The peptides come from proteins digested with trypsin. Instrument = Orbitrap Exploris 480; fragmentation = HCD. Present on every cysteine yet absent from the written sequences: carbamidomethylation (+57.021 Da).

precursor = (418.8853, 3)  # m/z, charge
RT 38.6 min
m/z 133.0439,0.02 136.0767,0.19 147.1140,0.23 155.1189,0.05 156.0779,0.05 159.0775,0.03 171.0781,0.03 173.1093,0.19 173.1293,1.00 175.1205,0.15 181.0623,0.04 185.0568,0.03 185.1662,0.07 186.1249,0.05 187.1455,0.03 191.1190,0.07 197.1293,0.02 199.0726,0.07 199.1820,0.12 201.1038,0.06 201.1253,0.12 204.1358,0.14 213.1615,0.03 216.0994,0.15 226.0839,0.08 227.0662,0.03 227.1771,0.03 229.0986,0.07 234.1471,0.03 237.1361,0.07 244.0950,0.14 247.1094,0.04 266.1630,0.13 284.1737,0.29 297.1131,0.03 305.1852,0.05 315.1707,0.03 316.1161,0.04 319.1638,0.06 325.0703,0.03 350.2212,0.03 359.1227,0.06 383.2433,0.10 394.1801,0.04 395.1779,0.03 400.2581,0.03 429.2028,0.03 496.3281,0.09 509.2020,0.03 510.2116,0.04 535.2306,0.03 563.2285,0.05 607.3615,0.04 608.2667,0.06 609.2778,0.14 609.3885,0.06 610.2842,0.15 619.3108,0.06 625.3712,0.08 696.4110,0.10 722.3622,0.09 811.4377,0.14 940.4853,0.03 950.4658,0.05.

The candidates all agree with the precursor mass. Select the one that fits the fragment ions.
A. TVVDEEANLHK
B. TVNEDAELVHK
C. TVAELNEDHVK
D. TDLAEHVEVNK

Choice B (TVNEDAELVHK). Matched b and y ions stand at 3 for A, 10 for B, 3 for C and 1 for D.

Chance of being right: 0.99
Fragment assignments: [(173.1293, "a2"), (284.1737, "y2"), (147.1140, "y1"), (811.4377, "y7"), (266.1630, "y2-18"), (201.1253, "b2"), (383.2433, "y3"), (696.4110, "y6"), (496.3281, "y4"), (625.3712, "y5"), (359.1227, "internal NED"), (316.1161, "internal EDA"), (607.3615, "y5-18"), (429.2028, "internal DAEL"), (940.4853, "y8"), (350.2212, "internal LVH"), (315.1707, "b3")]